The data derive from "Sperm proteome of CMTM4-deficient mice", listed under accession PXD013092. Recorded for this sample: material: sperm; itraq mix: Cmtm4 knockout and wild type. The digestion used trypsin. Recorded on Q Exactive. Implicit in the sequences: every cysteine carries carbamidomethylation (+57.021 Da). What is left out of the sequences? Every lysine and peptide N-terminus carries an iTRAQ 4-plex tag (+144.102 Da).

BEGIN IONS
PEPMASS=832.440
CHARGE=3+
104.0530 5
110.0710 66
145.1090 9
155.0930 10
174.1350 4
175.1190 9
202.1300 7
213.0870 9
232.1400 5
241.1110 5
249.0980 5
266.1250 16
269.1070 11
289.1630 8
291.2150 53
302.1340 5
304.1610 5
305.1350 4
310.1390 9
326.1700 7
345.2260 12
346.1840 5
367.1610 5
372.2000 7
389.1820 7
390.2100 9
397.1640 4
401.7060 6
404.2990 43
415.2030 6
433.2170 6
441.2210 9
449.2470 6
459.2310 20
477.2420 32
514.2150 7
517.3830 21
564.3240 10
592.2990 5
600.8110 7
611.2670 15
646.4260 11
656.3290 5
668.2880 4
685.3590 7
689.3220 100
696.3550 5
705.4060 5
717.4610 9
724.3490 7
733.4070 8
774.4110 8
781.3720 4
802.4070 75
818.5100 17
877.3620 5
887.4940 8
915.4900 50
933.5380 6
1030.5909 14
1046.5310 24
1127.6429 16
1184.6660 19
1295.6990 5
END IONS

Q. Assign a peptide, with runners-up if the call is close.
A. GSTSPDLLMHQGPPDTAEIIK, probability 99%

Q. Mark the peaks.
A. 104.0530 -> immonium M, 110.0710 -> immonium H, 145.1090 -> tag ion, 174.1350 -> a1, 202.1300 -> b1, 213.0870 -> internal PD, 241.1110 -> internal MH-CO, 266.1250 -> internal HQ, 269.1070 -> internal MH, 289.1630 -> b2, 291.2150 -> y1, 302.1340 -> internal TAE, 310.1390 -> internal PPD, 326.1700 -> internal PDL, 367.1610 -> internal GPPD, 372.2000 -> b3-H2O, 390.2100 -> b3, 397.1640 -> internal MHQ, 404.2990 -> y2, 449.2470 -> a4, 459.2310 -> b4-H2O, 477.2420 -> b4, 514.2150 -> internal PDTAE, 517.3830 -> y3, 564.3240 -> y9²⁺, 592.2990 -> b10²⁺, 611.2670 -> internal PPDTAE, 646.4260 -> y4, 656.3290 -> b11²⁺, 689.3220 -> b6, 717.4610 -> y5, 774.4110 -> a7, 802.4070 -> b7, 818.5100 -> y6, 887.4940 -> a8, 915.4900 -> b8, 933.5380 -> y7, 1030.5909 -> y8, 1046.5310 -> b9, 1127.6429 -> y9, 1184.6660 -> y10, 1295.6990 -> y11-NH3

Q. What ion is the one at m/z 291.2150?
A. The peak at m/z 291.2150 comes from y1, that is, the last residue (K), charge 1+.

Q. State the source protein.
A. Alpha-ketoglutarate dehydrogenase component 4 (Kgd4, Q9CQX8), residues 57 to 77; it is shared, with other genes numbering 1.